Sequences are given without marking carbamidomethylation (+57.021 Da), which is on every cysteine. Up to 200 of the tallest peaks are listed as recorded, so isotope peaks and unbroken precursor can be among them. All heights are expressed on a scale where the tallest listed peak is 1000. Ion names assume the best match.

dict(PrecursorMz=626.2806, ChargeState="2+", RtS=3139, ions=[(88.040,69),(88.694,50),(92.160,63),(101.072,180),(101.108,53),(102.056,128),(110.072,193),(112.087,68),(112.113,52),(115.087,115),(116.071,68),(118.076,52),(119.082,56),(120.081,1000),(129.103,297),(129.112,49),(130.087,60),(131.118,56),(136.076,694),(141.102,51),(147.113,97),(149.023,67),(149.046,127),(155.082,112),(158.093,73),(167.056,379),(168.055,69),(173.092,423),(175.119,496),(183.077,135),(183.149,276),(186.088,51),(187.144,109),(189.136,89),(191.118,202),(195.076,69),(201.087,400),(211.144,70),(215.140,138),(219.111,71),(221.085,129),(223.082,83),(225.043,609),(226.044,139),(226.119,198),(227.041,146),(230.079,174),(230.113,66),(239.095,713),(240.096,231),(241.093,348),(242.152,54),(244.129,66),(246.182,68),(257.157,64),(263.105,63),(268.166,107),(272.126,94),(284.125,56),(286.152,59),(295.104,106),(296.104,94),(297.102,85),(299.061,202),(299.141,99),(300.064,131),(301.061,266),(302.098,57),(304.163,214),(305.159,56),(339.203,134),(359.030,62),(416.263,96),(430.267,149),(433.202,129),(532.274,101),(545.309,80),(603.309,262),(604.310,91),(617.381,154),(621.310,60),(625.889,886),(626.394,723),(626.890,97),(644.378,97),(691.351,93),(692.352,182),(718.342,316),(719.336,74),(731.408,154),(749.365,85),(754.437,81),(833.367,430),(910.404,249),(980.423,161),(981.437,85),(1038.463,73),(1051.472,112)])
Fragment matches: 175.119: y1, 304.163: y2, 433.202: y3, 532.274: y4, 603.309: y5, 718.342: y6, 833.367: y7, 980.423: y8, 1051.472: y9, 201.087: b2, 272.126: b3, 158.093: y1-NH3, 286.152: y2-H2O, 183.077: b2-H2O, 102.056: a1, 173.092: a2, 244.129: a3, 302.098: internal-DDA, 88.040: immonium D, 112.087: immonium R-NH3, 120.081: immonium F, 604.310: y5 13C
What it could be:
* EAAFDDAVEER: very strong
PTMs: none
Chemical formula: C52H78N14O22
Precursor error: +4.1 ppm
Matched intensity: 29%
Backbone bonds with an ion: 9 of 10
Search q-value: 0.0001
Source protein: Histone-binding protein RBBP4 (RBBP4, Q09028)
Location: 5-15
Organism: Homo sapiens
Precursor neutral mass: 1250.547 Da

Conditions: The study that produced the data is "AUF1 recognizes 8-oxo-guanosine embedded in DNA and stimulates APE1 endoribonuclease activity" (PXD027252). Sample: Homo sapiens. Sample conditions: treatment: bait: dsDNA with 8-oxo-riboG. The proteins underwent trypsin digestion. The peptide ions were fragmented by HCD; the mass spectrometer was Q Exactive.